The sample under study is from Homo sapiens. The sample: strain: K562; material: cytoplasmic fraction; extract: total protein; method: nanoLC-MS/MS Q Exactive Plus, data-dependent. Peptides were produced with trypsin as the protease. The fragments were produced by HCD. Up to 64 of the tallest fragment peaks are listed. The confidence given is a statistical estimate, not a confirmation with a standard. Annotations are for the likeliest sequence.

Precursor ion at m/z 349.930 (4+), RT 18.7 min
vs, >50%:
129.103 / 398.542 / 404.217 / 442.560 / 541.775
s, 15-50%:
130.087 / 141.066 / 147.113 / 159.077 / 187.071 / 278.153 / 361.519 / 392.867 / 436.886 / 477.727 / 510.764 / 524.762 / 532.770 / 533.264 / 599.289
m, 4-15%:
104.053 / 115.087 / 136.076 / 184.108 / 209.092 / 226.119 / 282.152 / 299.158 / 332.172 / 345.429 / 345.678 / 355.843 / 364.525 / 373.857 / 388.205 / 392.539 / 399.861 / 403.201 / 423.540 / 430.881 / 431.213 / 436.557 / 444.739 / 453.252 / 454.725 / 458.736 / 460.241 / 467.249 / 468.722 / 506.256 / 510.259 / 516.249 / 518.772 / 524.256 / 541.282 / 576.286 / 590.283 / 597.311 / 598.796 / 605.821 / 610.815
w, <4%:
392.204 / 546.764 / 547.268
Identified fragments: y1 +K 147.113 | y2 +M 278.153 | y4^2 +RE 282.152 | y7^2 +RYE 506.256 | y8^2 +A 541.775 | y8^3 361.519 | y9^2 +K 605.821 | y9^3 404.217 | y10^3 +D 442.560 | y10^4 332.172 | b2 +AD 187.071 | b9^3 373.857 | y1-H2O 129.103 | y1-NH3 130.087 | y8-H2O^2 532.770 | y8-NH3^2 533.264 | y9-NH3^2 597.311 | a2 159.077 | prec-H2O^4 345.429 | imm. M 104.053 | imm. Y 136.076 | prec-H2O^4 isotope 345.678
Rank 1: ADKARYEREMK (confident, 99%)
PTMs: none | Bonds covered: 7 of 10 | Organism: Homo sapiens | Order not fixed by the main ion series: R5-E7, R8-E9